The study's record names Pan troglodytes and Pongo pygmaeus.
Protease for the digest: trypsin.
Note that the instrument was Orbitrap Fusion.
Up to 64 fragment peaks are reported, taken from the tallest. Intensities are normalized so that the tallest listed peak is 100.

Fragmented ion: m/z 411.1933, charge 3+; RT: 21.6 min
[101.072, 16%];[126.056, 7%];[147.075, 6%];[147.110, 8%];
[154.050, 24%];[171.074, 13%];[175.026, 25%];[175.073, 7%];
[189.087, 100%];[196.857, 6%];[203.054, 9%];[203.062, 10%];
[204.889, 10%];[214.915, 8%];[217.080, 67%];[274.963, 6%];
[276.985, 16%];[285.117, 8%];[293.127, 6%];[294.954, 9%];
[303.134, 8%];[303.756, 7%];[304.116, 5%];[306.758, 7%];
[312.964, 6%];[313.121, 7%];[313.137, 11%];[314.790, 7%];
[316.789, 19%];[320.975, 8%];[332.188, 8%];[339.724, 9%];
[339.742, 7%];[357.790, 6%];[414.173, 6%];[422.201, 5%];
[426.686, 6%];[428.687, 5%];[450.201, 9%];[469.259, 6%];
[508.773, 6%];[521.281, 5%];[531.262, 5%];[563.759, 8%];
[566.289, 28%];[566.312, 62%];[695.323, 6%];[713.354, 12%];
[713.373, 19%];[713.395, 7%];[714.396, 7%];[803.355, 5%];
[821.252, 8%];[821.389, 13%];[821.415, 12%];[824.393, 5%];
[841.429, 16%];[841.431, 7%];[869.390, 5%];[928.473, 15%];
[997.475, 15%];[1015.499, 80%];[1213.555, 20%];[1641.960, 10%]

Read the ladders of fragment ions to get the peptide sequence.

Precursor neutral mass is 1230.558 Da (m/z 411.1933, charge state 3+).

y series, C-terminal residue first, counted from water plus a proton (19.018):
y1 147.110: +128.092 = K
y3 332.188: +185.078 = a gap, perhaps A + N, or G + Q
y4 469.259: +137.071 = H
y5 566.312: +97.053 = P
y6 713.373: +147.061 = F
y7 841.431: +128.058 = Q
y8 928.473: +87.042 = S
y9 1015.499: +87.026 = S
Subtract the last y ion from the whole peptide (MH+): 216.07 = a gap, perhaps D + T, or E + S

b series, read from the N-terminus, beginning at a proton (1.007):
b2 217.080: +216.073 = a gap, perhaps D + T, or E + S
b3 304.116: +87.036 = S

Combined: [216.073]SSQFPH[185.078]K. These steps give only the mass of each gap.

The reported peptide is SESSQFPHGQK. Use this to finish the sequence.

SE accounts for the 216.073 gap (calc. 216.075).
GQ accounts for the 185.078 gap (calc. 185.080).
Its calculated mass is 1230.563 Da, and the precursor gives 1230.558.

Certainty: 0.99
Fragment assignments: a_2 = 189.09, y_9 = 1015.50, b_2 = 217.08, y_5 = 566.31, y_6 = 713.37, immonium Q = 101.07, y_8 = 928.47, y_9-H2O = 997.48, internal-SSQF = 450.20, y_1 = 147.11, y_3 = 332.19, y_10-H2O²⁺ = 563.76, y_7 = 841.43, internal-SS = 175.07, internal-SS-CO = 147.08, y_4 = 469.26, y_7-NH3 = 824.39, b_3 = 304.12